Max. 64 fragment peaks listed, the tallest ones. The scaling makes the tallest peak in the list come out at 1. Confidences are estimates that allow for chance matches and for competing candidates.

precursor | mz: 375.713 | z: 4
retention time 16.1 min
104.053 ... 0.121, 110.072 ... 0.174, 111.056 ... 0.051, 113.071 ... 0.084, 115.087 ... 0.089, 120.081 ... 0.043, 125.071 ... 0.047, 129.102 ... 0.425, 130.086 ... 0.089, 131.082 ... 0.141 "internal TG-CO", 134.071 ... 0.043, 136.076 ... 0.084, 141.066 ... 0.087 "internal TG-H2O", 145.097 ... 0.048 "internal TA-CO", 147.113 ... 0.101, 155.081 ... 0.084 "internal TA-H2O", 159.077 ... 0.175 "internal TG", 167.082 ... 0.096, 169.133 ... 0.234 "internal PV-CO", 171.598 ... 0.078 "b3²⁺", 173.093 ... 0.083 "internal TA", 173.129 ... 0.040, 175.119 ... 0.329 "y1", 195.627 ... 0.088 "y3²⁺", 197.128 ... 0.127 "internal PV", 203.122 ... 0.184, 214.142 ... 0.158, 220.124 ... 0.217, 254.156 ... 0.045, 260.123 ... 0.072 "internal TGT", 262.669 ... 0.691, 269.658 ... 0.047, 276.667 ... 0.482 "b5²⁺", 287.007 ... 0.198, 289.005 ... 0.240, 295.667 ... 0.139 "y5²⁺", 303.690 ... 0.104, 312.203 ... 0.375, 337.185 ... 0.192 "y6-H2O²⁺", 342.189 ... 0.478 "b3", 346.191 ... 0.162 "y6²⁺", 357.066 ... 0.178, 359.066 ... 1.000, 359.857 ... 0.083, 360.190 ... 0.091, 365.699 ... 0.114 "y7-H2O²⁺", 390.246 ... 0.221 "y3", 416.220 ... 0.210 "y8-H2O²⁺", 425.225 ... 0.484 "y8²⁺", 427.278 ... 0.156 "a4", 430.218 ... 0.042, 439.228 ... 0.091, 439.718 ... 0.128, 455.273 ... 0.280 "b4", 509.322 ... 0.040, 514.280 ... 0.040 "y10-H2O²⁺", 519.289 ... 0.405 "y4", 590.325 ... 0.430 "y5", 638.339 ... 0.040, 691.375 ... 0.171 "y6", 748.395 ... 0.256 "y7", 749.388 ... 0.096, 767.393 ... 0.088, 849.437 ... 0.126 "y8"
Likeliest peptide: GQRLPVTGTAESKR (99%)
Chemical formula: C62H110N22O21
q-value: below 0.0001
Protein's organism: Homo sapiens
Precursor neutral mass: 1498.823 Da
Order not shown by the fragments: G1-R3, S12-K13

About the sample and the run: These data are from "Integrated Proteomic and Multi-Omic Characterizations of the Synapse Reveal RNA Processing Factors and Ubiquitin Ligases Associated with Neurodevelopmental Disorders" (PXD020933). Species listed for the study: Homo sapiens and Mus musculus. Protease used: trypsin. Run on Q Exactive, fragmented with HCD.